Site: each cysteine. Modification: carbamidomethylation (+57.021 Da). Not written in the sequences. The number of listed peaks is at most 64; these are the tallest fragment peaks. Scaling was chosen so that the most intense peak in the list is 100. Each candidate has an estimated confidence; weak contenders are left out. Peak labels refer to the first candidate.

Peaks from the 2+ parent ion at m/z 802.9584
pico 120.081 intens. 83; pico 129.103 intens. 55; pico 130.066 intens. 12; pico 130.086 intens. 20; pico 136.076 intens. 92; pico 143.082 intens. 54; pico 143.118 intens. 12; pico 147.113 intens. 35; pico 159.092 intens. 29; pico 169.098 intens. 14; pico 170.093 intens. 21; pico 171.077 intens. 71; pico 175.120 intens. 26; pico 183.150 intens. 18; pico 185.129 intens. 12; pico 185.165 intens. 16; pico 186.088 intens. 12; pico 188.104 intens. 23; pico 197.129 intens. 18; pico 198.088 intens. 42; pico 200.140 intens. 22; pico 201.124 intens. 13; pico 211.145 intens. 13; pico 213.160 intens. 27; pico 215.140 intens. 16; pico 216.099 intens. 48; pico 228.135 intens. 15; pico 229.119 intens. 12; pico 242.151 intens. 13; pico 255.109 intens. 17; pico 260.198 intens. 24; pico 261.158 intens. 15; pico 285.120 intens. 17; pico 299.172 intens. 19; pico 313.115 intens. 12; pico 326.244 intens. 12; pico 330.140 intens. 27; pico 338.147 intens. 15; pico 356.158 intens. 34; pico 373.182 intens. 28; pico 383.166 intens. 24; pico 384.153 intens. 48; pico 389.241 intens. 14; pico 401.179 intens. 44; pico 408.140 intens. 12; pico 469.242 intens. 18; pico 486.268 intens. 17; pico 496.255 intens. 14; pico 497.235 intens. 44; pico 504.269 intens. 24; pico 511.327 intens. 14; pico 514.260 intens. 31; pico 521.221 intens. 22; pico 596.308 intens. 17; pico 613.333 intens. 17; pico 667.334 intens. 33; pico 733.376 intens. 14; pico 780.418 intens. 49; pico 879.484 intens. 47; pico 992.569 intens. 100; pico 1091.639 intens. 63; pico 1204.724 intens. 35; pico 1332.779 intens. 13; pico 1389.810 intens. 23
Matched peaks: -
Peptide: unknown

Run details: Proteolysis was carried out with trypsin. Spectra were acquired on Q Exactive HF.